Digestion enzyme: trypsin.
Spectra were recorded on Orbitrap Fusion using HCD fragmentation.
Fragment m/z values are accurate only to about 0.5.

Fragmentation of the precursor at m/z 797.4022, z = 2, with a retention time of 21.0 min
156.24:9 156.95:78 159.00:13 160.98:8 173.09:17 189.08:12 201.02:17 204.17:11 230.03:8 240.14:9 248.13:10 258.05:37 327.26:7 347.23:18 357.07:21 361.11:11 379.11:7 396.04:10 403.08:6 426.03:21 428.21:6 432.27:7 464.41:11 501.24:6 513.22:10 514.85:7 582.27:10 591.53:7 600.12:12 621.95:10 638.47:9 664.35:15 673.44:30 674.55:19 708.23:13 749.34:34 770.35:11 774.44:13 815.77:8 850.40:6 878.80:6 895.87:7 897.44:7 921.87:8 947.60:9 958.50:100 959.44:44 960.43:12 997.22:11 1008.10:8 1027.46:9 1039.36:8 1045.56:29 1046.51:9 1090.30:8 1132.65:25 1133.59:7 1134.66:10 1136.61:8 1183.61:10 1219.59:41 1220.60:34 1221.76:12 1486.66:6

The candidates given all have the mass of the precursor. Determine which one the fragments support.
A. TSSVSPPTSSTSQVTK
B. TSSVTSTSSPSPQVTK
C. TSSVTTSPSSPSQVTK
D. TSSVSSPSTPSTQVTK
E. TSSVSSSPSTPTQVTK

E
Matched b and y ions per candidate: 5 for A, 5 for B, 5 for C, 6 for D and 10 for E.

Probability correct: 99%
Fragment ions:
m/z 160.98: a2
m/z 189.08: b2
m/z 230.03: y2-H2O
m/z 248.13: y2 or a3
m/z 258.05: b3-H2O
m/z 347.23: y3
m/z 357.07: b4-H2O
m/z 673.44: y6
m/z 774.44: y7
m/z 958.50: y9
m/z 959.44: y9 13C
m/z 1027.46: y10-H2O
m/z 1045.56: y10
m/z 1046.51: y10 13C
m/z 1132.65: y11
m/z 1133.59: y11 13C
m/z 1219.59: y12
m/z 1220.60: y12 13C